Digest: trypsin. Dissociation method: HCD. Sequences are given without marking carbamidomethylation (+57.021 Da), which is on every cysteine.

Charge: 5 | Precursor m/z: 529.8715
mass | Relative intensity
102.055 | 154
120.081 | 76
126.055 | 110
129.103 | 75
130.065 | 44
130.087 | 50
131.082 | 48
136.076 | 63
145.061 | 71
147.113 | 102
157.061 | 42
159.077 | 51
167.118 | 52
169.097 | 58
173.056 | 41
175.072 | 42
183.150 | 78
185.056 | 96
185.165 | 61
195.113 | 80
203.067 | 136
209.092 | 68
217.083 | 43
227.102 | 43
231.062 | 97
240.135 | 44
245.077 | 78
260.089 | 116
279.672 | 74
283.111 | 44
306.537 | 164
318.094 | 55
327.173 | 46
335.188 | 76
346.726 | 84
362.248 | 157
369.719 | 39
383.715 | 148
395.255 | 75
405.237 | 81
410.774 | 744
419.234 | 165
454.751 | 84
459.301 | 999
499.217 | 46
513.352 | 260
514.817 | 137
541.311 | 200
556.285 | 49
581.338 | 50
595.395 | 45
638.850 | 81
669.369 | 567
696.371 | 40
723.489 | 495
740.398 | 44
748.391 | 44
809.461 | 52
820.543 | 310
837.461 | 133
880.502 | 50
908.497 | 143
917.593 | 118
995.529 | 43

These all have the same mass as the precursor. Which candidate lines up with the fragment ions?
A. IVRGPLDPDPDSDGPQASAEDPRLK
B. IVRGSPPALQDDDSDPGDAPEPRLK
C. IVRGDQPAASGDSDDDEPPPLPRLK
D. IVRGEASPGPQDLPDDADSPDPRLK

Choose C, IVRGDQPAASGDSDDDEPPPLPRLK. Ion matches (b and y): 2 for A, 2 for B, 20 for C and 2 for D.

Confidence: 0.99
Explained peaks: y8++ = 459.301, y7++ = 410.774, b6+ = 669.369, y6+ = 723.489, y7+ = 820.543, y4+ = 513.352, b5+ = 541.311, b8++ = 419.234, y8+++ = 306.537, y6++ = 362.248, imm. E = 102.055, b7++ = 383.715, b9+ = 908.497, y9-H2O++ = 514.817, DS internal = 203.067, b8+ = 837.461, y8+ = 917.593, SGD internal = 260.089, y1+ = 147.113, DD internal = 231.062, DS-H2O internal = 185.056, b9++ = 454.751, y11++ = 638.850, PP internal = 195.113, DE internal = 245.077, b6++ = 335.188, y1-H2O+ = 129.103, SG internal = 145.061, EP-H2O internal = 209.092, a2+ = 185.165, PA internal = 169.097, DSD internal = 318.094, a8+ = 809.461, PP-CO internal = 167.118, AS internal = 159.077, y1-NH3+ = 130.087, a9+ = 880.502, y10++ = 581.338, AS-CO internal = 131.082, PAASGD internal = 499.217, PAA internal = 240.135, DE-CO internal = 217.083, EP internal = 227.102, b10+ = 995.529, DS-CO internal = 175.072, GD internal = 173.056